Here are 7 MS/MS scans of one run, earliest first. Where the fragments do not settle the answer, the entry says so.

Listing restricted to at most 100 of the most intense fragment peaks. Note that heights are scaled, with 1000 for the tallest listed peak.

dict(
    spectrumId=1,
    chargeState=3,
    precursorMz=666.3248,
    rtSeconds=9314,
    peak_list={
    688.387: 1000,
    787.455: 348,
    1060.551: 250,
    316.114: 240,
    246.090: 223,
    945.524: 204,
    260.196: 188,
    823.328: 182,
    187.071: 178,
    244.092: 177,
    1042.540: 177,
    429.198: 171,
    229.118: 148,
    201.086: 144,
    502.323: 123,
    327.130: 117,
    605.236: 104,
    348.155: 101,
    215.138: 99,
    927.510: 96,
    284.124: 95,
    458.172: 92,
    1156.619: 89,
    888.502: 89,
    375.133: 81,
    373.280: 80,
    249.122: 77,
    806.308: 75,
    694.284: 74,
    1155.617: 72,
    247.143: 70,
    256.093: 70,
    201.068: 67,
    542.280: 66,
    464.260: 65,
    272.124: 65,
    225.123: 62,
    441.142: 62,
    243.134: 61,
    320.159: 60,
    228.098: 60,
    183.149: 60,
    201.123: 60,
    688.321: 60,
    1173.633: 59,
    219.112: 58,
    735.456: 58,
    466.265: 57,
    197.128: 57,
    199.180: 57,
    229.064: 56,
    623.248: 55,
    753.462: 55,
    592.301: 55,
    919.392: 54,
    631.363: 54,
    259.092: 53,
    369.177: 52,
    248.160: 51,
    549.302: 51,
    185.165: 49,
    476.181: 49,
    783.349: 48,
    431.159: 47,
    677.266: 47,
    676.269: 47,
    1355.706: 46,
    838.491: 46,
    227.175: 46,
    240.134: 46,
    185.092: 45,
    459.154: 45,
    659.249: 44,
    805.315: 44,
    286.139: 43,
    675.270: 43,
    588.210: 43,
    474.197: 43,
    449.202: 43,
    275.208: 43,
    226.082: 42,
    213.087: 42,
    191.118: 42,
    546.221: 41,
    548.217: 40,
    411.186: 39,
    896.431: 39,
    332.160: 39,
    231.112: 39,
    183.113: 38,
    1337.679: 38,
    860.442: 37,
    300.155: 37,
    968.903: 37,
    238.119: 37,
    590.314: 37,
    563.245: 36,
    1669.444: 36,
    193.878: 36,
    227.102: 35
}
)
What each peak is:
| m/z | ion |
|---|---|
| 688.387 | y6 |
| 787.455 | y7 |
| 1060.551 | y10 |
| 316.114 | internal-GEE |
| 246.090 | b2 |
| 945.524 | y9 |
| 260.196 | y2 |
| 823.328 | b7 |
| 187.071 | internal-GE |
| 244.092 | internal-NE |
| 1042.540 | y10-H2O |
| 429.198 | internal-AELD |
| 229.118 | internal-LD |
| 201.086 | internal-AE |
| 502.323 | y4 |
| 605.236 | b5-H2O |
| 348.155 | internal-FAE |
| 215.138 | internal-EL-CO |
| 927.510 | y9-H2O |
| 458.172 | b4-H2O |
| 1156.619 | y11-H2O M+1 |
| 888.502 | y8 |
| 375.133 | b3 |
| 373.280 | y3 |
| 249.122 | internal-TF |
| 806.308 | b7-NH3 |
| 694.284 | b6 |
| 1155.617 | y11-H2O |
| 464.260 | y9-H2O++ |
| 225.123 | internal-EL-H2O |
| 243.134 | internal-EL |
| 320.159 | internal-TFA |
| 201.123 | internal-TV |
| 1173.633 | y11 |
| 219.112 | internal-FA |
| 199.180 | internal-LL-CO |
| 229.064 | b2-NH3 |
| 623.248 | b5 |
| 919.392 | b8-NH3 |
| 631.363 | y5 |
| 259.092 | internal-EE |
| 476.181 | b4 |
| 677.266 | b6-H2O M+1 |
| 676.269 | b6-H2O |
| 1355.706 | y13-H2O |
| 227.175 | internal-LL |
| 459.154 | b4-NH3 |
| 805.315 | b7-H2O |
| 286.139 | internal-LDG |
| 449.202 | internal-ETFA |
| 226.082 | internal-NE-H2O |
| 191.118 | internal-FA-CO |
| 231.112 | internal-TF-H2O |
| 183.113 | internal-TV-H2O |
Sequences that fit:
1. MNETFAELDGTVGEELLK at M+1 - 99%
Modified residues: none | Molecular formula: C86H138N20O32S | Monoisotopic mass: 1994.9507 Da | Species: Chlorobaculum tepidum | Observed mass: 1995.953 Da (M+1 peak)

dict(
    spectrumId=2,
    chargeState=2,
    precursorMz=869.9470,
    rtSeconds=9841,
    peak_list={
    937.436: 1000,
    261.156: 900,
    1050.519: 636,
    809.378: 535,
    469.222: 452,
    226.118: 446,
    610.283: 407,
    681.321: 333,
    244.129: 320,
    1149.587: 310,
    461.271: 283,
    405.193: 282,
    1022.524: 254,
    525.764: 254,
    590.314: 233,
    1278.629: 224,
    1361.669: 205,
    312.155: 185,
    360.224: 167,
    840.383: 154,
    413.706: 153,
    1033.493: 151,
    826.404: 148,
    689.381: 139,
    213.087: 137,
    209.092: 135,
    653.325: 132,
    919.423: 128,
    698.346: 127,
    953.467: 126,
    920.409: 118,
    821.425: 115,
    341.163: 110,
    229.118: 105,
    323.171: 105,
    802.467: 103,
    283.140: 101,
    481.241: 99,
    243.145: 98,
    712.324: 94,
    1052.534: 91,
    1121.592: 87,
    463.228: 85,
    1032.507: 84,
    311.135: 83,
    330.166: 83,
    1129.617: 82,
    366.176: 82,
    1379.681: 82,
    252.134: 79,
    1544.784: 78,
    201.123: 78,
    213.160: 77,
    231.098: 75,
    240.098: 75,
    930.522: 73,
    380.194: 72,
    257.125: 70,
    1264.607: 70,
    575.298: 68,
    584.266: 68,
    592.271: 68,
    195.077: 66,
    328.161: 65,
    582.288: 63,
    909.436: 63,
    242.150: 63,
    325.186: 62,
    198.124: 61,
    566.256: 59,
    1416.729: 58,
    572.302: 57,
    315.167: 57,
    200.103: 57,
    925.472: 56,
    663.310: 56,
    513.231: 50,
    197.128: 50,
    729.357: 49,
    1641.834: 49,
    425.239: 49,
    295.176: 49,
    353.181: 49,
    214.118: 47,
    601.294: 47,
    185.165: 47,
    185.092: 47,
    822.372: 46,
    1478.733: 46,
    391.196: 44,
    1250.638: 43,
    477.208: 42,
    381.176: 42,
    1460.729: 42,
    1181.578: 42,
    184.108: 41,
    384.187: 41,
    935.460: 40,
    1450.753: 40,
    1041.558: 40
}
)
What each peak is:
| m/z | ion |
|---|---|
| 937.436 | b10 |
| 261.156 | y2 |
| 1050.519 | b11 |
| 809.378 | b9 |
| 226.118 | internal-PGA |
| 610.283 | b7 |
| 681.321 | b8 |
| 244.129 | y2-NH3 |
| 1149.587 | b12 |
| 461.271 | y4 |
| 1022.524 | a11 |
| 590.314 | y5 |
| 1278.629 | b13 |
| 1361.669 | b14-H2O |
| 312.155 | internal-VET-H2O |
| 360.224 | y3 |
| 1033.493 | b11-NH3 |
| 689.381 | y6 |
| 213.087 | internal-TE-H2O |
| 653.325 | a8 |
| 919.423 | b10-H2O |
| 920.409 | b10-NH3 |
| 821.425 | y16++ |
| 229.118 | internal-VE |
| 323.171 | b4 |
| 802.467 | y7 |
| 283.140 | internal-PGAG |
| 481.241 | b6 |
| 243.145 | y2-H2O |
| 1121.592 | a12 |
| 463.228 | b6-H2O |
| 1032.507 | b11-H2O |
| 330.166 | internal-VET |
| 1129.617 | y10 |
| 1379.681 | b14 |
| 252.134 | b3 |
| 1544.784 | y15 |
| 201.123 | internal-TV |
| 213.160 | internal-LV |
| 231.098 | internal-TE |
| 930.522 | y8 |
| 380.194 | b5 |
| 257.125 | internal-QQ |
| 592.271 | b7-H2O |
| 328.161 | internal-AQQ |
| 582.288 | a7 |
| 909.436 | a10 |
| 242.150 | internal-QL |
| 1416.729 | y13 |
| 572.302 | y5-H2O |
| 315.167 | internal-TVN |
| 200.103 | internal-AQ |
| 663.310 | b8-H2O |
| 513.231 | internal-PGAGTE |
| 1641.834 | y16 |
| 295.176 | a4 |
| 214.118 | internal-VN |
| 185.165 | internal-LV-CO |
| 1478.733 | b15 |
| 1250.638 | a13 |
| 1460.729 | b15-H2O |
| 384.187 | internal-PGAGT |
| 1450.753 | a15 |
| 1041.558 | y9-NH3 |
Sequences that fit:
1. PPGAGTEAQQLVETVNK - 90%
Modified residues: none | Molecular formula: C74H123N21O27 | Monoisotopic mass: 1737.8897 Da | Error: -5.9 ppm | Species: Chlorobaculum tepidum | Observed mass: 1737.879 Da

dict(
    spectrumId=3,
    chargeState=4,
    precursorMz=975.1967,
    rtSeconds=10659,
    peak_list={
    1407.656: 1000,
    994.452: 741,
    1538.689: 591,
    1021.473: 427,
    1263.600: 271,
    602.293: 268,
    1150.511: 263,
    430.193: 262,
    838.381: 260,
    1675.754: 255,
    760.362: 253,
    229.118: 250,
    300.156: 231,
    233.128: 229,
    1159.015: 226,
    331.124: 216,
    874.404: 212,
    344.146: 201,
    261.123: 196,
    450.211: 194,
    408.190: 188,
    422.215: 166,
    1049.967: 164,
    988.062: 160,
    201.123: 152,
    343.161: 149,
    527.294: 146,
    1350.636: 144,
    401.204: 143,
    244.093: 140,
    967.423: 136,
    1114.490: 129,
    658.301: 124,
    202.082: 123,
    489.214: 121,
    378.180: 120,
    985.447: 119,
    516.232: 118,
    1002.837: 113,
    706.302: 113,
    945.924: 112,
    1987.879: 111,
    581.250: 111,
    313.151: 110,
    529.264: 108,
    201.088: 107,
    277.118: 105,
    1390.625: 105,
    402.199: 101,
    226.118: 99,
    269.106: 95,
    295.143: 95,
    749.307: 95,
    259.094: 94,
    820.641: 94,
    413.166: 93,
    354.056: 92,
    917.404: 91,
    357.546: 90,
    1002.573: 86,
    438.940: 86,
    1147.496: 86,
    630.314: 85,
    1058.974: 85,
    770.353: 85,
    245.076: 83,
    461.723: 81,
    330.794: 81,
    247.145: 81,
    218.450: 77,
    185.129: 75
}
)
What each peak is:
| m/z | ion |
|---|---|
| 1407.656 | y12 |
| 994.452 | y18++ |
| 1538.689 | y13 |
| 1021.473 | y8 |
| 1263.600 | y10 |
| 602.293 | y4 |
| 1150.511 | y9 |
| 430.193 | b4 |
| 838.381 | y14++ |
| 1675.754 | y14 |
| 760.362 | y6 |
| 229.118 | internal-EV |
| 300.156 | internal-ALD |
| 1159.015 | y21++ |
| 331.124 | internal-SNE |
| 874.404 | y7 |
| 344.146 | internal-LDD |
| 450.211 | internal-PGSAH |
| 1049.967 | y19-H2O++ |
| 201.123 | internal-SL |
| 343.161 | internal-NEV |
| 1350.636 | y11 |
| 401.204 | internal-TALD |
| 244.093 | internal-NE |
| 1114.490 | y20-H2O++ |
| 658.301 | b6 |
| 202.082 | internal-SN |
| 985.447 | y18-H2O++ |
| 945.924 | y17++ |
| 1987.879 | y18 |
| 581.250 | internal-PGSAHM |
| 313.151 | internal-PGSA |
| 529.264 | b5 |
| 201.088 | internal-AE |
| 277.118 | internal-EF |
| 1390.625 | y12-NH3 |
| 402.199 | a4 |
| 269.106 | internal-HM |
| 295.143 | internal-FF |
| 259.094 | internal-EE |
| 413.166 | b4-NH3 |
| 1058.974 | y19++ |
| 185.129 | internal-AL |
Sequences that fit:
1. VSNEVEFFTALDDLAEEPGSAHMGSLEFNSATYYR at M+1 - 99%
Modified residues: none | Molecular formula: C172H250N42O60S | Monoisotopic mass: 3895.7523 Da | Species: Chlorobaculum tepidum | Observed mass: 3896.758 Da (M+1 peak)

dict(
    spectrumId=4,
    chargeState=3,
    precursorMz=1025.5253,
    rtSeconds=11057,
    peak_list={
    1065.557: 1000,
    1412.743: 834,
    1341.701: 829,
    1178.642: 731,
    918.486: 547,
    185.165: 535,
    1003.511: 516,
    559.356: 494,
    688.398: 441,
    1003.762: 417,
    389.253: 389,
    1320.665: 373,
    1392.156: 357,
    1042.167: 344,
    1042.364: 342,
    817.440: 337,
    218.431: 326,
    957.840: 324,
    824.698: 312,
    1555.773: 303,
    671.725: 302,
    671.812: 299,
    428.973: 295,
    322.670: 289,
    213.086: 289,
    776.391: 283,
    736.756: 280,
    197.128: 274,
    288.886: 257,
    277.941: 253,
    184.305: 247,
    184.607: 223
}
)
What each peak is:
| m/z | ion |
|---|---|
| 1065.557 | y9 |
| 1412.743 | y12 |
| 1341.701 | y11 |
| 1178.642 | y10 |
| 918.486 | y8 |
| 185.165 | a2 |
| 559.356 | y5 |
| 688.398 | y6 |
| 389.253 | y3 |
| 1320.665 | b12 |
| 817.440 | y7 |
| 213.086 | internal-DP |
Sequences that fit:
1. VLDLDPHNTLAMNNLAYLFTEEGITLR at M+1 - 70%
2. VLDLDPHNTLAMNN[Deamidated]LAYLFTEEGITLR - 10%
3. VLDLDPHNTLAMN[Deamidated]NLAYLFTEEGITLR - 5%
Deamidation and a 13C precursor both add about 1 Da.
Species: Chlorobaculum tepidum | Observed mass: 3073.554 Da (M+1 peak)

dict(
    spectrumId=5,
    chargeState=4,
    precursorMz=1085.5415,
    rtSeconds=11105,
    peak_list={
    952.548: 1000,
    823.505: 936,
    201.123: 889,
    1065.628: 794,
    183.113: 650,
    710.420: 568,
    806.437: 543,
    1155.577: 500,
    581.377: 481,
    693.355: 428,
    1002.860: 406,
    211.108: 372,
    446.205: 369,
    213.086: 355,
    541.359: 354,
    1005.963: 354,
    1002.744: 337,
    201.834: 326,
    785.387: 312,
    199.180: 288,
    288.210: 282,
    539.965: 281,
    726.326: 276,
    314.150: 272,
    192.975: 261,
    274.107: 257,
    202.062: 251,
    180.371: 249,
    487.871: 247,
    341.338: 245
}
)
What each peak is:
| m/z | ion |
|---|---|
| 952.548 | y8 |
| 823.505 | y7 |
| 201.123 | a2 |
| 1065.628 | y9 |
| 710.420 | y6 |
| 581.377 | y5 |
| 211.108 | b2-H2O |
| 446.205 | internal-PSFN |
| 213.086 | internal-DP |
| 726.326 | b7 |
Sequences that fit:
1. EVDPDGIM[Oxidation]N[Deamidated]PGKLEDYEALNHIFTPSFNLLELEAHILK - 20%
2. EVDPDGIM[Oxidation]NPGKLEDYEALN[Deamidated]HIFTPSFNLLELEAHILK - 20%
3. EVDPDGIM[Oxidation]NPGKLEDYEALNHIFTPSFN[Deamidated]LLELEAHILK - 15%
4. other - 45%
Observed mass: 4338.137 Da

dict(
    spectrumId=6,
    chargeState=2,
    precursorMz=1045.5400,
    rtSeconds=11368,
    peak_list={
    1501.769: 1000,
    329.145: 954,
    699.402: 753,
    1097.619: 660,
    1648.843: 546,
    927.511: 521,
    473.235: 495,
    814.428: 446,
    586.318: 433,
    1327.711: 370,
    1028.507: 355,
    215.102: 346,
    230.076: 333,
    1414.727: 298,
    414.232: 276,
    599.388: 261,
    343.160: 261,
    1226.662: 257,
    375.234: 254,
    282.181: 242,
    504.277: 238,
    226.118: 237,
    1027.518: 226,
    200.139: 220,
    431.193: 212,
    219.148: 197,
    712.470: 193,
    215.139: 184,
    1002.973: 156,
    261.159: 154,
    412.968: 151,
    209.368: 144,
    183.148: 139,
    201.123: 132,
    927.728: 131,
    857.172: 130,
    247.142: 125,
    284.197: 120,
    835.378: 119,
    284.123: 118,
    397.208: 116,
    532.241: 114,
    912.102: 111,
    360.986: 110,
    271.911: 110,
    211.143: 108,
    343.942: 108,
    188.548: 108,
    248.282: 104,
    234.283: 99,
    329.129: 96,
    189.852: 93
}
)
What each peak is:
| m/z | ion |
|---|---|
| 1501.769 | y15 |
| 329.145 | b3 |
| 699.402 | y7 |
| 1097.619 | y11 |
| 1648.843 | y16 |
| 927.511 | y9 |
| 473.235 | y5 |
| 814.428 | y8 |
| 586.318 | y6 |
| 1327.711 | y13 |
| 215.102 | b2 |
| 230.076 | internal-DN |
| 1414.727 | y14 |
| 343.160 | internal-DNL |
| 1226.662 | y12 |
| 261.159 | internal-LF |
| 284.197 | internal-GII |
Sequences that fit:
1. VDNLFSSTEGIIDLLAD[Dehydrated]GTK - 45%
2. VDNLFSSTEGIIDLLADGT[Dehydrated]K - 40%
Localization is not certain.
Species: Chlorobaculum tepidum | Observed mass: 2089.065 Da

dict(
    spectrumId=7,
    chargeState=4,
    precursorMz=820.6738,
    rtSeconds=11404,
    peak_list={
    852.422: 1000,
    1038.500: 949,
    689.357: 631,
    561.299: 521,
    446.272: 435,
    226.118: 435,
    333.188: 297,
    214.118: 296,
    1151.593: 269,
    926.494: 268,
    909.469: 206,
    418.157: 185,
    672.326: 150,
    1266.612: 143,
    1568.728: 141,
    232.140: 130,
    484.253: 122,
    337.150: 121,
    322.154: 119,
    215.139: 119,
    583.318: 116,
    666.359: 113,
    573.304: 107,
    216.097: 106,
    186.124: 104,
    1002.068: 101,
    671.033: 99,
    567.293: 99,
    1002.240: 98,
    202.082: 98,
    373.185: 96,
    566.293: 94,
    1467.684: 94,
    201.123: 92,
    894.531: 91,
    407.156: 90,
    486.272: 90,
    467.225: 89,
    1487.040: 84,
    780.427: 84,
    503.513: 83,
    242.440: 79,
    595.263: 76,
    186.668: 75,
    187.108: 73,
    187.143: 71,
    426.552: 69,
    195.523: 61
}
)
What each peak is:
| m/z | ion |
|---|---|
| 852.422 | y7 |
| 1038.500 | y8 |
| 689.357 | y6 |
| 561.299 | y5 |
| 446.272 | y4 |
| 226.118 | internal-PQ |
| 333.188 | y3 |
| 214.118 | b2 |
| 926.494 | b9 |
| 909.469 | b9-NH3 |
| 418.157 | internal-TNSD |
| 672.326 | y6-NH3 |
| 1266.612 | y10 |
| 1568.728 | y13 |
| 232.140 | y2 |
| 484.253 | b5 |
| 215.139 | internal-TL |
| 583.318 | b6 |
| 666.359 | b7-H2O |
| 573.304 | internal-PQFLS |
| 216.097 | internal-TN |
| 186.124 | a2 |
| 567.293 | y9-H2O++ |
| 202.082 | internal-NS |
| 373.185 | internal-PQF |
| 566.293 | b6-NH3 |
| 1467.684 | y12 |
| 201.123 | internal-VT |
| 407.156 | internal-YQD |
| 486.272 | internal-PQFL |
| 467.225 | b5-NH3 |
| 780.427 | b8-NH3 |
| 187.108 | internal-SV |
| 187.143 | internal-TL-CO |
Sequences that fit:
1. VNVGNVTLEPQFLSVLTNSDIWYQDITGR at M+1 - 99%
Modified residues: none | Molecular formula: C147H228N38O47 | Monoisotopic mass: 3277.6619 Da | Species: Chlorobaculum tepidum | Observed mass: 3278.666 Da (M+1 peak)

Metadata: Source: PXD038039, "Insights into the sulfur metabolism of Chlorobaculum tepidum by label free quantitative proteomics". This sample is of Chlorobaculum tepidum TLS origin. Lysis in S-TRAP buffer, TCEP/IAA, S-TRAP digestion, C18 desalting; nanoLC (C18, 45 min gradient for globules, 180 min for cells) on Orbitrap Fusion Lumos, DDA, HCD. Experimental condition: material: whole cell lysate; time: 40 hours post incubation. The enzyme used for digestion was trypsin. The technique used to fragment the peptides was HCD.